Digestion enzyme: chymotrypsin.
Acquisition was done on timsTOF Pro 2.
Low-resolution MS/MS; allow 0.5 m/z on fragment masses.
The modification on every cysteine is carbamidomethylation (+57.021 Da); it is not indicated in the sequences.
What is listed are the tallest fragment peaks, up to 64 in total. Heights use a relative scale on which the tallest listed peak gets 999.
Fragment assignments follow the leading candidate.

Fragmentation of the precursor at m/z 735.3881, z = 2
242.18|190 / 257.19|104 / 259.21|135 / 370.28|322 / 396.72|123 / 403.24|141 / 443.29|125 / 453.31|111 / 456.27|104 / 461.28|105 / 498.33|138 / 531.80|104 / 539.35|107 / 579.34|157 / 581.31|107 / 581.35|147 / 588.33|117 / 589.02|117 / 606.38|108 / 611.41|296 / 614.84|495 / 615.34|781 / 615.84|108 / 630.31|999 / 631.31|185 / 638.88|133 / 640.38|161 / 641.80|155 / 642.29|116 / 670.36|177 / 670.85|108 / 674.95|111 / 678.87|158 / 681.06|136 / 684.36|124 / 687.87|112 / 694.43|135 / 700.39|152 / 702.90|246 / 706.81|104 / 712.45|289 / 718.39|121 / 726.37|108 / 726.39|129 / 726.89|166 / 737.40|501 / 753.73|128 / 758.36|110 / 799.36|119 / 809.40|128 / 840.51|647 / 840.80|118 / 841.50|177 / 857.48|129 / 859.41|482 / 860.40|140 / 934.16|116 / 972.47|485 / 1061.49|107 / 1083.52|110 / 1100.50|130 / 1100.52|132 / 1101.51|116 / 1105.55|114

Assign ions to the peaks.
630.31 (y5), 758.36 (y6 +Q), 859.41 (y7 +T), 972.47 (y8 +L), 1100.52 (y9 +Q), 614.84 (y10(2+) +K), 678.87 (y11(2+) +Q), 242.18 (b2 +LQ), 370.28 (b3 +K), 498.33 (b4 +Q), 611.41 (b5 +L), 712.45 (b6 +T), 840.51 (b7 +Q), 1083.52 (y9-NH3), 694.43 (b6-H2O), 726.39 (p-H2O(2+)), 631.31 (y5 M+1), 860.40 (y7 M+1), 1101.51 (y9 M+1)

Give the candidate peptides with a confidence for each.
LQKQLTQPETHF
Posterior probability: 99%
Next best: -